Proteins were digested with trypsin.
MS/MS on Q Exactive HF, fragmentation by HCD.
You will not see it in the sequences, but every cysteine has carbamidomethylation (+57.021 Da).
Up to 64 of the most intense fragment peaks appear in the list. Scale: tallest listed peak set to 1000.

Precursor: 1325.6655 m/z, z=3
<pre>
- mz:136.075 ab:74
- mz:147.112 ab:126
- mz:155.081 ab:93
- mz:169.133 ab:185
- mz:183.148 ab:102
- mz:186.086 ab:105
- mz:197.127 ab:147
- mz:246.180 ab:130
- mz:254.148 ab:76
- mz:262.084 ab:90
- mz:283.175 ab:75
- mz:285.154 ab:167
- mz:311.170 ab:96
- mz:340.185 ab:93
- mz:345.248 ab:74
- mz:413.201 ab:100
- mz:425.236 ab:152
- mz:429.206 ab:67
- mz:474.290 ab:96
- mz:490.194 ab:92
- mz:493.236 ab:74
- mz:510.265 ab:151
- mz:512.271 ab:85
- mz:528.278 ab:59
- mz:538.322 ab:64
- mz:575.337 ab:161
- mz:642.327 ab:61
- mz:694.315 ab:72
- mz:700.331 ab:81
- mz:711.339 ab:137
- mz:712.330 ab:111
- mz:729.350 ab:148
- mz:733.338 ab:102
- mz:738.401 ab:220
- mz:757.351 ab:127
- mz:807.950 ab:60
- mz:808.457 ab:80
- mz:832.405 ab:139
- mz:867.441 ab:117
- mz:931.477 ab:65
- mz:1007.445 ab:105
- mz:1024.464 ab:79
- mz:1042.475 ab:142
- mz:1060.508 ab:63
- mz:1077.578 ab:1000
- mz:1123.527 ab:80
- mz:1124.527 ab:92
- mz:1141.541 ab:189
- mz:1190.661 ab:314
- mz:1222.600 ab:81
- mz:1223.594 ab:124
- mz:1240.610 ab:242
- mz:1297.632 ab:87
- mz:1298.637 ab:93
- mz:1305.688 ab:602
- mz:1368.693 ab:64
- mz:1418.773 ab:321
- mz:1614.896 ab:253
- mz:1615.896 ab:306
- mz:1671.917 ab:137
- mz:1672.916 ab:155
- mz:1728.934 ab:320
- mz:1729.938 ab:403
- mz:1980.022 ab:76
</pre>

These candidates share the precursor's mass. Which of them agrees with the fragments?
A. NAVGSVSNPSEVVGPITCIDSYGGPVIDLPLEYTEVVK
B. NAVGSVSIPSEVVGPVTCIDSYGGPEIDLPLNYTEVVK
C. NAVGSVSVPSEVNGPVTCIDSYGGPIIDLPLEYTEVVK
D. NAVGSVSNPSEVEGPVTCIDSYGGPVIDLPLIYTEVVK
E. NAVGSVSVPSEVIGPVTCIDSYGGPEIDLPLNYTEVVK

A
b and y ions with a match: 24 for A, 11 for B, 17 for C, 13 for D and 11 for E.

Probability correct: 99%
Ion assignments:
| m/z | ion |
|---|---|
| 136.075 | Imm-Y |
| 147.112 | y1 |
| 155.081 | internal-GP |
| 169.133 | internal-PV-CO |
| 186.086 | b2 |
| 197.127 | internal-PV |
| 246.180 | y2 |
| 254.148 | internal-VGP |
| 262.084 | internal-TC |
| 285.154 | b3 |
| 311.170 | internal-GGPV |
| 340.185 | internal-PLE |
| 345.248 | y3 |
| 413.201 | internal-PSEV |
| 425.236 | internal-PVID |
| 429.206 | b5 |
| 474.290 | y4 |
| 490.194 | internal-TCID |
| 510.265 | b6-H2O |
| 512.271 | internal-PSEVV |
| 528.278 | b6 |
| 538.322 | internal-PVIDL |
| 575.337 | y5 |
| 700.331 | internal-PITCID |
| 711.339 | b8-H2O |
| 729.350 | b8 |
| 733.338 | internal-PLEYTE |
| 738.401 | y6 |
| 807.950 | y14++ |
| 808.457 | y14++ 13C |
| 867.441 | y7 |
| 1024.464 | b11-H2O |
| 1042.475 | b11 |
| 1077.578 | y9 |
| 1123.527 | b12-H2O |
| 1124.527 | b12-NH3 |
| 1141.541 | b12 |
| 1190.661 | y10 |
| 1222.600 | b13-H2O |
| 1223.594 | b13-NH3 |
| 1240.610 | b13 |
| 1297.632 | b14 |
| 1298.637 | b14 13C |
| 1305.688 | y11 |
| 1418.773 | y12 |
| 1614.896 | y14 |
| 1615.896 | y14 13C |
| 1671.917 | y15 |
| 1672.916 | y15 13C |
| 1728.934 | y16 |
| 1729.938 | y16 13C |